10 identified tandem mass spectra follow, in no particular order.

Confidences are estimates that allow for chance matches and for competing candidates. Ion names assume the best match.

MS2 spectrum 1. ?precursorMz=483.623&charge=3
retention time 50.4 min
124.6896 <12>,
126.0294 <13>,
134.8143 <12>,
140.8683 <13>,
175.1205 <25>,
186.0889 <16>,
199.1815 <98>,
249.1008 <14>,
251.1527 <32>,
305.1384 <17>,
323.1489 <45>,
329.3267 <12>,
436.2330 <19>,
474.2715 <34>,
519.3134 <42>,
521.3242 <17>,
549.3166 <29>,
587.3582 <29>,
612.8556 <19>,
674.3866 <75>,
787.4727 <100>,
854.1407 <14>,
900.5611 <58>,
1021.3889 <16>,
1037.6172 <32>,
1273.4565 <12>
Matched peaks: 175.1205 y1 | 186.0889 GQ internal | 199.1815 a2 | 251.1527 HL internal | 323.1489 GQH internal | 436.2330 IGQH internal | 474.2715 y4 | 519.3134 y9++ | 521.3242 a5 | 549.3166 b5 | 587.3582 y5 | 674.3866 y6 | 787.4727 y7 | 900.5611 y8 | 1037.6172 y9
Peptide: LIGQHLLSIGLER
Conf.: 0.99
Modified residues: none
Theoretical neutral mass: 1447.8511 Da
Backbone bonds with an ion: 7 of 12
Taxon: Trichoplusia ni

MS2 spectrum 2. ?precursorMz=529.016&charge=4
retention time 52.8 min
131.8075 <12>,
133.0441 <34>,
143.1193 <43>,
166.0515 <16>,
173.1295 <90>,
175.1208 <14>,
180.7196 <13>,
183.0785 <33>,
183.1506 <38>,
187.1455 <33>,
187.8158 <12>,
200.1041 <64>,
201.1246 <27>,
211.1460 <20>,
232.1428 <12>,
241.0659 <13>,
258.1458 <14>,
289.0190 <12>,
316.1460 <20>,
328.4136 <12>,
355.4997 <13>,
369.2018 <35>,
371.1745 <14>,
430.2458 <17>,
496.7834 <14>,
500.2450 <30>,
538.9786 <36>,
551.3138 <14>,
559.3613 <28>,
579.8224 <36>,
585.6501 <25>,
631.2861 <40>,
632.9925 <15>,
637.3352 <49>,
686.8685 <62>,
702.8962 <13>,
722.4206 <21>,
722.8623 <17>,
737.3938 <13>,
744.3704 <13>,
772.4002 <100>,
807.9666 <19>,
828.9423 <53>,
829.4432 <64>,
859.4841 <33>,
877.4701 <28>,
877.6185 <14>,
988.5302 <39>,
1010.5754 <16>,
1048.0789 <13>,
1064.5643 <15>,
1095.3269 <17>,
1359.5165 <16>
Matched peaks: 133.0441 C(cam) immonium | 175.1208 y1 | 183.0785 b2-NH3 | 200.1041 b2 | 232.1428 y2 | 316.1460 y5++ | 369.2018 y3 | 371.1745 C[Carbamidomethyl]PI internal | 500.2450 y4 | 631.2861 y5 | 722.8623 y12++ | 744.3704 y6 | 772.4002 y13++ | 828.9423 y14++ | 829.4432 y14++ isotope | 877.4701 y15++
Peptide: AQC[Carbamidomethyl]PIVERLTNSLMMHGR
Conf.: 0.99
Modified residues: carbamidomethylation on C3
Theoretical neutral mass: 2112.0391 Da
Backbone bonds with an ion: 11 of 17

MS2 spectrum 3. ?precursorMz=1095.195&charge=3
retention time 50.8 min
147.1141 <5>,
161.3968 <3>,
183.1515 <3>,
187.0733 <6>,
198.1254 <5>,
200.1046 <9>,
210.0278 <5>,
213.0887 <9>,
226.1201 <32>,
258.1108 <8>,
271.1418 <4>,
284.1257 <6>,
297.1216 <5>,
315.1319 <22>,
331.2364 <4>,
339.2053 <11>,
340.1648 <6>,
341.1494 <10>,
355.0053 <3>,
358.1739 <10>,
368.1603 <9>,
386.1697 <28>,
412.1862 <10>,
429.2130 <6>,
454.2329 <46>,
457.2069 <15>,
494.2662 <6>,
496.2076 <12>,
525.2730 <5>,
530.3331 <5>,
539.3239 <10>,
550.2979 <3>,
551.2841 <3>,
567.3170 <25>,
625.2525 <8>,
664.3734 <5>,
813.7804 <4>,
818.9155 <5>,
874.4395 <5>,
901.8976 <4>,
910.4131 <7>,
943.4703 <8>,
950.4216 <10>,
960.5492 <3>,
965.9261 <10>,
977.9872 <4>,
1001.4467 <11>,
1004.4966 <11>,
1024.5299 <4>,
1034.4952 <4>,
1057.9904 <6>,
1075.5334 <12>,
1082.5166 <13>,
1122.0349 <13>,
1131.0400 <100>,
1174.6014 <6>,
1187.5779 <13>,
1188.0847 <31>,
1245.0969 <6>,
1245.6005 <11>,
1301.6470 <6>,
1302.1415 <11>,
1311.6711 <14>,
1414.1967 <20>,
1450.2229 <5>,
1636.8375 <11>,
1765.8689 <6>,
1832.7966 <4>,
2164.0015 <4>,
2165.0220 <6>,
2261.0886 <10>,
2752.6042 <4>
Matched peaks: 147.1141 y1 | 187.0733 b2 | 198.1254 PQ-CO internal | 200.1046 AQ internal | 226.1201 PQ internal | 258.1108 b3 | 271.1418 AQA internal | 284.1257 PGE internal | 297.1216 b4-H2O | 315.1319 b4 | 331.2364 y3 | 339.2053 PQL internal | 358.1739 a5 | 368.1603 b5-H2O | 386.1697 b5 | 429.2130 a6 | 454.2329 PQLD internal | 457.2069 b6 | 496.2076 PPGED internal | 530.3331 y5 | 567.3170 PQLDL internal | 625.2525 PPGEDE internal | 664.3734 PQLDLP internal | 818.9155 y15++ | 874.4395 y16-H2O++ | 1004.4966 y9 | 1075.5334 y10 | 1082.5166 y20++ | 1122.0349 y21-H2O++ | 1131.0400 y21++ | 1174.6014 y11 | 1187.5779 y22++ | 1188.0847 y22++ isotope | 1245.0969 y23++ | 1245.6005 y23++ isotope | 1301.6470 y24++ | 1302.1415 y24++ isotope | 1311.6711 y12 | 1414.1967 y26++ | 1636.8375 y15 | 1765.8689 y16 | 2164.0015 y20 | 2165.0220 y20 isotope | 2261.0886 y21
Peptide: DAAGAAPQLDLPPGEDEPLDHVASEEEAQAIK
Conf.: 0.99
Modified residues: none
Theoretical neutral mass: 3282.5528 Da
Backbone bonds with an ion: 19 of 31
Taxon: Trichoplusia ni

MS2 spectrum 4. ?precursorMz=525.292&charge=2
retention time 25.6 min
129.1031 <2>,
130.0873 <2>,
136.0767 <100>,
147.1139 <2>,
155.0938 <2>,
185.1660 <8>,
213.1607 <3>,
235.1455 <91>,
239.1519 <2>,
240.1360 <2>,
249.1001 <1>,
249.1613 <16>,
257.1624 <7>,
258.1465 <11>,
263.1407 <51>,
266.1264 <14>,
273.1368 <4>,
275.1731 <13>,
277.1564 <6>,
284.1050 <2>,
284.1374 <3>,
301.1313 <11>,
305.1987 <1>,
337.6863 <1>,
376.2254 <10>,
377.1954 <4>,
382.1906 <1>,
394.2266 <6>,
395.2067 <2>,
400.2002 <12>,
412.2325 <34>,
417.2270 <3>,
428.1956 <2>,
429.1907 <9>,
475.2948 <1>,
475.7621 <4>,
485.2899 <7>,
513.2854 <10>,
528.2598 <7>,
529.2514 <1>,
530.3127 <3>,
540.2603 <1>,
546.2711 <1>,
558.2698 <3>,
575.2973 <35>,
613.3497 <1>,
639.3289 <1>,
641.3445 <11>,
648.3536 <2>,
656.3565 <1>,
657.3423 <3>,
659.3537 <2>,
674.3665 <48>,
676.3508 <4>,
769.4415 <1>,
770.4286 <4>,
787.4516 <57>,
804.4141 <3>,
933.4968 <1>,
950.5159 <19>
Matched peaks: 129.1031 y1-H2O | 130.0873 y1-NH3 | 136.0767 Y immonium | 147.1139 y1 | 185.1660 IV-CO internal | 213.1607 IV internal | 235.1455 a2 | 249.1613 YI-CO internal | 257.1624 y2-H2O | 258.1465 y2-NH3 | 263.1407 b2 | 266.1264 HQ internal | 273.1368 YH-CO internal | 275.1731 y2 | 277.1564 YI internal | 301.1313 YH internal | 337.6863 y5++ | 376.2254 b3 | 394.2266 y6++ | 395.2067 y3-NH3 | 400.2002 VYH internal | 412.2325 y3 | 429.1907 YHQ internal | 475.2948 b4 | 475.7621 y7++ | 513.2854 IVYH internal | 528.2598 VYHQ internal | 558.2698 y4-NH3 | 575.2973 y4 | 657.3423 y5-NH3 | 674.3665 y5 | 770.4286 y6-NH3 | 787.4516 y6 | 933.4968 y7-NH3 | 950.5159 y7
Peptide: VYIVYHQK
Conf.: 0.99
Modified residues: none
Theoretical neutral mass: 1048.5706 Da
Backbone bonds with an ion: 7 of 7
Taxon: Trichoplusia ni

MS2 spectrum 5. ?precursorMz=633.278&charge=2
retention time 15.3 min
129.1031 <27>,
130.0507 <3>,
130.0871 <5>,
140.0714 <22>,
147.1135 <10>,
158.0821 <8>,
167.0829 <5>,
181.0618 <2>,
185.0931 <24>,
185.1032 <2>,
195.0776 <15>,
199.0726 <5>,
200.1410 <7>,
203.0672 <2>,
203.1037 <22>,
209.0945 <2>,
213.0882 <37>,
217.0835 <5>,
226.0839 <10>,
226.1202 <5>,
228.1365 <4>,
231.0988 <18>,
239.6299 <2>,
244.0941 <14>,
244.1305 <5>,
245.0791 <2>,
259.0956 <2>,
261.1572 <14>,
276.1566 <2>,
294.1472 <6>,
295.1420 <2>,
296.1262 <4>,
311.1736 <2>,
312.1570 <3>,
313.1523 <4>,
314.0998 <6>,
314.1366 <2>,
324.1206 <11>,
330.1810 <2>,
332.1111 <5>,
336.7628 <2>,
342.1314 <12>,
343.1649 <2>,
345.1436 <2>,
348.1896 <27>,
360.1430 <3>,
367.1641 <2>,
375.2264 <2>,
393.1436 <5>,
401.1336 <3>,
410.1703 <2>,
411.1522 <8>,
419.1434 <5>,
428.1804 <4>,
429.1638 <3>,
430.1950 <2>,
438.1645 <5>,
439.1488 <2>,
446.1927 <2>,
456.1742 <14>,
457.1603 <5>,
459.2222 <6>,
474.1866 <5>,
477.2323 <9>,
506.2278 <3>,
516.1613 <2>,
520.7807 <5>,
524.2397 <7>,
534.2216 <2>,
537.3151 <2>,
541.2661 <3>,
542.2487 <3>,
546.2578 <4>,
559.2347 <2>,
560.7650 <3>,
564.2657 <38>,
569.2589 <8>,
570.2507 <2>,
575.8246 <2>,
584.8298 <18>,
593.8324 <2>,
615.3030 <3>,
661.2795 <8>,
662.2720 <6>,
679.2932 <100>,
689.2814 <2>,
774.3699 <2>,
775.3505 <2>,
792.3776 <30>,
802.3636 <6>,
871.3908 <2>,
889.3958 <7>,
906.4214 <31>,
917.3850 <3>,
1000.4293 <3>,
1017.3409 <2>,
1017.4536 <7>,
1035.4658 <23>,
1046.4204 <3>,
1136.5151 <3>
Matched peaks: 129.1031 y1-H2O | 130.0871 y1-NH3 | 147.1135 y1 | 199.0726 SE-H2O internal | 200.1410 NI-CO internal | 203.0672 DS internal | 203.1037 a2 | 213.0882 b2-H2O | 217.0835 SE internal | 226.0839 EN-H2O internal | 228.1365 NI internal | 231.0988 b2 | 244.0941 EN internal | 244.1305 y2-NH3 | 261.1572 y2 | 314.0998 DSE-H2O internal | 330.1810 y3-H2O | 332.1111 DSE internal | 342.1314 b3-H2O | 343.1649 NID internal | 345.1436 TEN internal | 348.1896 y3 | 360.1430 b3 | 419.1434 DSES internal | 430.1950 NIDS internal | 446.1927 a4 | 456.1742 b4-H2O | 457.1603 b4-NH3 | 459.2222 y4-H2O | 474.1866 b4 | 477.2323 y4 | 546.2578 y5-H2O | 564.2657 y5 | 569.2589 b5-H2O | 661.2795 y6-H2O | 662.2720 y6-NH3 | 679.2932 y6 | 774.3699 y7-H2O | 775.3505 y7-NH3 | 792.3776 y7 | 889.3958 y8-NH3 | 906.4214 y8 | 1017.4536 y9-H2O | 1035.4658 y9 | 1136.5151 y10
Peptide: ETENIDSESNK
Conf.: 0.99
Modified residues: none
Theoretical neutral mass: 1264.5419 Da
Backbone bonds with an ion: 10 of 10
Taxon: Trichoplusia ni

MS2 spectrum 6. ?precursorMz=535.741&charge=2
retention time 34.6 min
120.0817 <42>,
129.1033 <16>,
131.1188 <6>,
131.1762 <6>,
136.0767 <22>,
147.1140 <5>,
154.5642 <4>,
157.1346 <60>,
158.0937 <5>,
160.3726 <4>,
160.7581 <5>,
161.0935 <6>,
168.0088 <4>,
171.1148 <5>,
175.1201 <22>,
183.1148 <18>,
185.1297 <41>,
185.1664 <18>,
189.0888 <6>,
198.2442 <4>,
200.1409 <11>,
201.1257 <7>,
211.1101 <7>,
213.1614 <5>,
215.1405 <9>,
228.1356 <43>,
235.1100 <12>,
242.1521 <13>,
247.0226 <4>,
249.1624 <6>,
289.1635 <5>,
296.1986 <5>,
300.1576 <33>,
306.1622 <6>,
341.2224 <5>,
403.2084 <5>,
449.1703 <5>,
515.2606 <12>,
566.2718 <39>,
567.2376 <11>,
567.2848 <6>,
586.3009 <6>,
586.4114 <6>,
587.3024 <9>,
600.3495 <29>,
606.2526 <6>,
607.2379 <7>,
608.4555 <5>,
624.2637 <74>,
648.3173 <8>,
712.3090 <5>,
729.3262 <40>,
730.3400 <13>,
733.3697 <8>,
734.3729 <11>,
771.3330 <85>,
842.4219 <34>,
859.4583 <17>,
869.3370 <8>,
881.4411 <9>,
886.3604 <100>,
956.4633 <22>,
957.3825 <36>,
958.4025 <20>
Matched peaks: 120.0817 F immonium | 157.1346 a2 | 158.0937 y1-NH3 | 175.1201 y1 | 185.1297 b2 | 300.1576 b3 | 306.1622 y2 | 449.1703 y3-NH3 | 567.2376 y4 | 606.2526 y5-H2O | 607.2379 y5-NH3 | 624.2637 y5 | 771.3330 y6 | 869.3370 y7-NH3 | 886.3604 y7
Peptide: LADFGTC[Carbamidomethyl]MR
Conf.: 0.99
Modified residues: carbamidomethylation on C7
Theoretical neutral mass: 1069.4685 Da
Backbone bonds with an ion: 6 of 8
Taxon: Trichoplusia ni

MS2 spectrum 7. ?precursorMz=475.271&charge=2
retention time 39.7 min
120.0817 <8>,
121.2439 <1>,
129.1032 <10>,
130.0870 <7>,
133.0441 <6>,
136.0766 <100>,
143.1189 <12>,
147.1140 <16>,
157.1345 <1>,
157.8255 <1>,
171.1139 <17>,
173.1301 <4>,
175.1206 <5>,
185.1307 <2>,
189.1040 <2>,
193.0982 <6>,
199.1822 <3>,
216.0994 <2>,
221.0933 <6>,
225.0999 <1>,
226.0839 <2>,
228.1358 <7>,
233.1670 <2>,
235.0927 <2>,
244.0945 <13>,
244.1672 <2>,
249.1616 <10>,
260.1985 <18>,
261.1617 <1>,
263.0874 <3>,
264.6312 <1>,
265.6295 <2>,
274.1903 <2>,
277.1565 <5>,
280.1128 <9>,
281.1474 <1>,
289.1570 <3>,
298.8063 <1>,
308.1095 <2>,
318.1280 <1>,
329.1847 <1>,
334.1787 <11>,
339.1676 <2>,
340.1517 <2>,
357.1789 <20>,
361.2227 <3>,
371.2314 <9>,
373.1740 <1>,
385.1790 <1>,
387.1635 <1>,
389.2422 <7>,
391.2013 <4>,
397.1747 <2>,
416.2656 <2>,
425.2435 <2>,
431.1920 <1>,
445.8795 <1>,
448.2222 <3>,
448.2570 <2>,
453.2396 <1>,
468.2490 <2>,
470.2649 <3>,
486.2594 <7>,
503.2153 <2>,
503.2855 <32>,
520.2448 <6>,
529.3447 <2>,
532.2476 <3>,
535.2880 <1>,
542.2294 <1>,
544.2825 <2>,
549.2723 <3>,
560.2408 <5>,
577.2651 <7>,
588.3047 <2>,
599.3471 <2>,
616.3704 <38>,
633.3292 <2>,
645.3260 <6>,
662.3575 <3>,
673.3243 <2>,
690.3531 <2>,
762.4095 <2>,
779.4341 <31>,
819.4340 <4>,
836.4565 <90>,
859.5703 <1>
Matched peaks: 129.1032 y1-H2O | 130.0870 y1-NH3 | 136.0766 Y immonium | 143.1189 a2 | 147.1140 y1 | 171.1139 b2 | 193.0982 GY-CO internal | 216.0994 NE-CO internal | 221.0933 GY internal | 226.0839 NE-H2O internal | 228.1358 LN internal | 244.0945 NE internal | 249.1616 YL-CO internal | 260.1985 y2 | 277.1565 YL internal | 334.1787 b3 | 339.1676 LNE-H2O internal | 357.1789 LNE internal | 371.2314 y3-H2O | 389.2422 y3 | 391.2013 YLN internal | 448.2222 GYLN internal | 470.2649 LNEL internal | 486.2594 y4-NH3 | 503.2855 y4 | 520.2448 YLNE internal | 544.2825 b5-NH3 | 599.3471 y5-NH3 | 616.3704 y5 | 662.3575 a6 | 673.3243 b6-NH3 | 690.3531 b6 | 762.4095 y6-NH3 | 779.4341 y6 | 819.4340 y7-NH3 | 836.4565 y7
Peptide: LGYLNELK
Conf.: 0.99
Modified residues: none
Theoretical neutral mass: 948.5280 Da
Backbone bonds with an ion: 7 of 7
Taxon: Trichoplusia ni

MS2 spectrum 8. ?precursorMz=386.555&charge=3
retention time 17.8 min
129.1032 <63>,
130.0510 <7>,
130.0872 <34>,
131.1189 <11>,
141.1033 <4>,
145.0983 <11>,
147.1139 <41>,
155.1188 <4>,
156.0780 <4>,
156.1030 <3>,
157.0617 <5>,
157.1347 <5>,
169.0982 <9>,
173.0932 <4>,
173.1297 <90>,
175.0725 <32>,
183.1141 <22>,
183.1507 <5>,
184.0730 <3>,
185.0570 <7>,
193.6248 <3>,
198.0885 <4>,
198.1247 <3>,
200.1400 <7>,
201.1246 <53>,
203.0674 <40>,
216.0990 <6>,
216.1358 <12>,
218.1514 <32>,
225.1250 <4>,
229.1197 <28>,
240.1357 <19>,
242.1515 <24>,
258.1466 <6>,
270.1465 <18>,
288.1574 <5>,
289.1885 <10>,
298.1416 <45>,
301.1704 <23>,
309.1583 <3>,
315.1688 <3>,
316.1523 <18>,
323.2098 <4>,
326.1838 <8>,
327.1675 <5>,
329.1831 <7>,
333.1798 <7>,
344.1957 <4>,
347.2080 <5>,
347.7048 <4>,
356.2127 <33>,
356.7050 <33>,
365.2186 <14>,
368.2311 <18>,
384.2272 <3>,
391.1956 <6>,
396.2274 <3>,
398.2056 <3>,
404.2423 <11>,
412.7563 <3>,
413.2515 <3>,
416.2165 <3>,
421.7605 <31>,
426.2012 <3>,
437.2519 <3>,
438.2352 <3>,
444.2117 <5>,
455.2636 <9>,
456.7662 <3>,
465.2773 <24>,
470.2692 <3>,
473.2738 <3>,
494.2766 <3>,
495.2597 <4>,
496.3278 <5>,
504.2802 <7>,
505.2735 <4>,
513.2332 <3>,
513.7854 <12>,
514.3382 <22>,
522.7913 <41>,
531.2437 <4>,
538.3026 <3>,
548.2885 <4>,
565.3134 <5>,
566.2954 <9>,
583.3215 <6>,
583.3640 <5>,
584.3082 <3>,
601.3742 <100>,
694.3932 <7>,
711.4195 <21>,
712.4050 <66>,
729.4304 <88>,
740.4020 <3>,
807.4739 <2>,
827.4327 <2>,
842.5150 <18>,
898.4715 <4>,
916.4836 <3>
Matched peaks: 129.1032 y1-H2O | 130.0872 y1-NH3 | 141.1033 PA-CO internal | 145.0983 y3++ | 147.1139 y1 | 169.0982 PA internal | 175.0725 DS-CO internal | 185.0570 DS-H2O internal | 193.6248 y4++ | 198.0885 QS-H2O internal | 198.1247 SK-H2O internal | 200.1400 y2-H2O | 201.1246 a2 | 203.0674 DS internal | 216.0990 QS internal | 216.1358 SK internal | 218.1514 y2 | 229.1197 b2 | 240.1357 PAA internal | 242.1515 LQ internal | 288.1574 a3 | 289.1885 y3 | 298.1416 b3-H2O | 316.1523 b3 | 326.1838 QSK-H2O internal | 329.1831 SLQ internal | 344.1957 QSK internal | 356.2127 y7-H2O++ | 356.7050 y7-NH3++ | 365.2186 y7++ | 368.2311 y4-H2O | 384.2272 SKPA internal | 412.7563 y8-H2O++ | 413.2515 y8-NH3++ | 416.2165 SLQS internal | 421.7605 y8++ | 444.2117 DSLQ internal | 456.7662 y9-NH3++ | 465.2773 y9++ | 513.7854 y10-H2O++ | 514.3382 y5 | 522.7913 y10++ | 583.3640 y6-H2O | 601.3742 y6 | 711.4195 y7-H2O | 712.4050 y7-NH3 | 729.4304 y7 | 842.5150 y8
Peptide: IDSLQSKPAAK
Conf.: 0.99
Modified residues: none
Theoretical neutral mass: 1156.6452 Da
Backbone bonds with an ion: 10 of 10
Taxon: Trichoplusia ni

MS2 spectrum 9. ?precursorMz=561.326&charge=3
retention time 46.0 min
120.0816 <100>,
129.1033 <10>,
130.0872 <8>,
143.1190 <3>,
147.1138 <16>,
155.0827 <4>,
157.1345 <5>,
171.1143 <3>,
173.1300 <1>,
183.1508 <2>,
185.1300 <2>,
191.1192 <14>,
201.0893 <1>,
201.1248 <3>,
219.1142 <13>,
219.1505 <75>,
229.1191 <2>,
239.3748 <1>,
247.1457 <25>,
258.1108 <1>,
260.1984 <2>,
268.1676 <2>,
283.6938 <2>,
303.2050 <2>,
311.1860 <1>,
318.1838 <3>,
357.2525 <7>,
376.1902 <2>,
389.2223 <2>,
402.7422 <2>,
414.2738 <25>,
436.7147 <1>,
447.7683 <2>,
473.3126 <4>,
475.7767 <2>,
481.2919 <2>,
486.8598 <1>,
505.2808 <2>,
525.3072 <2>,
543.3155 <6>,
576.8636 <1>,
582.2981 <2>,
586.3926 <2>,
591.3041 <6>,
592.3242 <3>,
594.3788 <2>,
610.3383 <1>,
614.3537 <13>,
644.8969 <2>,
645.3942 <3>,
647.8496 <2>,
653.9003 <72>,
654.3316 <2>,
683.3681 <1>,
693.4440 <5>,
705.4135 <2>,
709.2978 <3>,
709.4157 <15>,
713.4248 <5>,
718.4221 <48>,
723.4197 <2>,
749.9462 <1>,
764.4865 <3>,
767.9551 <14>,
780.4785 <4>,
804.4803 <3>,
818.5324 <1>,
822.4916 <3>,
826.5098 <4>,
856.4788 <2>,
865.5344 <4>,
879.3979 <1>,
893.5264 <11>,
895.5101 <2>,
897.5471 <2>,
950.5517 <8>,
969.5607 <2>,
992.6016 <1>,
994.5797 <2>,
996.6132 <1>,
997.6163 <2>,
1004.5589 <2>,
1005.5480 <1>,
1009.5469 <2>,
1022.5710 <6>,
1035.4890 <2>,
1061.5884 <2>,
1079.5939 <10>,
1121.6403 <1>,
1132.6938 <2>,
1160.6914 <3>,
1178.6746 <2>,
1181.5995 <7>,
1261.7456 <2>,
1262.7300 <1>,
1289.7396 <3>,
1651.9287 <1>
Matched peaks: 120.0816 F immonium | 129.1033 y1-H2O | 130.0872 y1-NH3 | 143.1190 VA-CO internal | 147.1138 y1 | 155.0827 PG internal | 157.1345 AL-CO internal | 171.1143 VA internal | 185.1300 AL internal | 201.0893 AE internal | 201.1248 VE-CO internal | 219.1505 a2 | 229.1191 VE internal | 247.1457 b2 | 258.1108 AEG internal | 260.1984 y2 | 268.1676 GPL internal | 311.1860 PGR internal | 357.2525 y3 | 376.1902 b3 | 414.2738 y4 | 481.2919 PGRVA internal | 525.3072 y5-H2O | 543.3155 y5 | 576.8636 y11++ | 594.3788 PGRVAL internal | 614.3537 y6 | 644.8969 y13-H2O++ | 645.3942 y13-H2O++ isotope | 653.9003 y13++ | 709.4157 y14-H2O++ | 713.4248 y7 | 718.4221 y14++ | 767.9551 y15++ | 826.5098 y8 | 856.4788 b8 | 897.5471 y9 | 969.5607 b9 | 996.6132 y10
Peptide: FVEPGRVALVAEGPLK
Conf.: 0.99
Modified residues: none
Theoretical neutral mass: 1680.9563 Da
Backbone bonds with an ion: 14 of 15
Taxon: Trichoplusia ni

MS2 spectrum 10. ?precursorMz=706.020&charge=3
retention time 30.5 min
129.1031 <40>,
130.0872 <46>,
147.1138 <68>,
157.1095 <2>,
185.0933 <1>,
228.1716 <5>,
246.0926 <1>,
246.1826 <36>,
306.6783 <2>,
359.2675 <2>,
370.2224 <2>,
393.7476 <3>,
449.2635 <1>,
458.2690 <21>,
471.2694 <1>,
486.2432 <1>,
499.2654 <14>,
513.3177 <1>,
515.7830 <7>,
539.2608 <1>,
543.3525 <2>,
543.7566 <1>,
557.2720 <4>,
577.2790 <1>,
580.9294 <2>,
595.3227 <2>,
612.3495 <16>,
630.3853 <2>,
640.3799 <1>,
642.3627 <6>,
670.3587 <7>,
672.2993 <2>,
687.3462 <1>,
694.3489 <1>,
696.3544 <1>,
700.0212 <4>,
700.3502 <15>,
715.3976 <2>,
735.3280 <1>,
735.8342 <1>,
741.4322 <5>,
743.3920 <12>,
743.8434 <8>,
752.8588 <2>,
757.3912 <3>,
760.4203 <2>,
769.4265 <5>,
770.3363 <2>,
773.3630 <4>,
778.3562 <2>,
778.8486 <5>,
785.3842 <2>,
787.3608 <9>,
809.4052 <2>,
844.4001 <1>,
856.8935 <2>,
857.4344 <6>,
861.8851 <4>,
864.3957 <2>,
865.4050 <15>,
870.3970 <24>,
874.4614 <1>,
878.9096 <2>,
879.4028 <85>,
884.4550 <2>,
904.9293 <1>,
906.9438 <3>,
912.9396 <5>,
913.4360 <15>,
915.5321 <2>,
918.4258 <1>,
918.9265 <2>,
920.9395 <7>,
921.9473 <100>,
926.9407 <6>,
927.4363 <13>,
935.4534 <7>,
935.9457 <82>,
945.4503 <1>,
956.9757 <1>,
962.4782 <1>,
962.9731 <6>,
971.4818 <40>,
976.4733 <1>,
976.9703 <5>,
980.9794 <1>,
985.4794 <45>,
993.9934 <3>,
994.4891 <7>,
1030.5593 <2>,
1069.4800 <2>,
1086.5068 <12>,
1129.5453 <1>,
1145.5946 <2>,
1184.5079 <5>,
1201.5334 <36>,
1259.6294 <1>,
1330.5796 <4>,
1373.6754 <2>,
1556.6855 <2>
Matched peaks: 129.1031 y1-H2O | 130.0872 y1-NH3 | 147.1138 y1 | 185.0933 SP internal | 228.1716 y2-H2O | 246.0926 MN internal | 246.1826 y2 | 306.6783 b5++ | 359.2675 y3 | 370.2224 b3 | 393.7476 y7++ | 449.2635 y8-H2O++ | 458.2690 y8++ | 471.2694 a4 | 486.2432 b8++ | 499.2654 b4 | 515.7830 y9++ | 543.3525 y5 | 543.7566 b9++ | 595.3227 b5-NH3 | 612.3495 b5 | 630.3853 y6 | 687.3462 y12++ | 700.0212 parent-H2O+++ | 700.3502 parent-NH3+++ | 715.3976 a6 | 735.3280 b12-NH3++ | 735.8342 b12-NH3++ isotope | 743.3920 b6 | 743.8434 b12++ | 752.8588 y13++ | 778.3562 b13-H2O++ | 778.8486 b13-NH3++ | 787.3608 b13++ | 809.4052 y14++ | 857.4344 b7 | 865.4050 y15-NH3++ | 870.3970 b15-H2O++ | 879.4028 b15++ | 915.5321 y8 | 921.9473 y16-H2O++ | 926.9407 b16-H2O++ | 927.4363 b16-NH3++ | 935.9457 b16++ | 971.4818 b8 | 976.4733 b17-H2O++ | 976.9703 b17-NH3++ | 985.4794 b17++ | 1030.5593 y9 | 1069.4800 b9-NH3 | 1086.5068 b9 | 1145.5946 y10 | 1184.5079 b10-NH3 | 1201.5334 b10 | 1259.6294 y11 | 1330.5796 b11 | 1373.6754 y12 | 1556.6855 b13-NH3
Peptide: RVNELMNNDDERSPSIVK
Conf.: 0.99
Modified residues: none
Theoretical neutral mass: 2115.0379 Da
Backbone bonds with an ion: 14 of 17
Taxon: Trichoplusia ni

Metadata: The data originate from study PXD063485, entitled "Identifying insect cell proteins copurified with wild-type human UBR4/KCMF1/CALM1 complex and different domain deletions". In terms of species, the sample is from Trichoplusia ni. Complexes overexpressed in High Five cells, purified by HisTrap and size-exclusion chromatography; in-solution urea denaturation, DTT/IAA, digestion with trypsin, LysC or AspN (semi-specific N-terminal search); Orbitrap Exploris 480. The protease here was trypsin. Which instrument and fragmentation? Orbitrap Exploris 480 and HCD.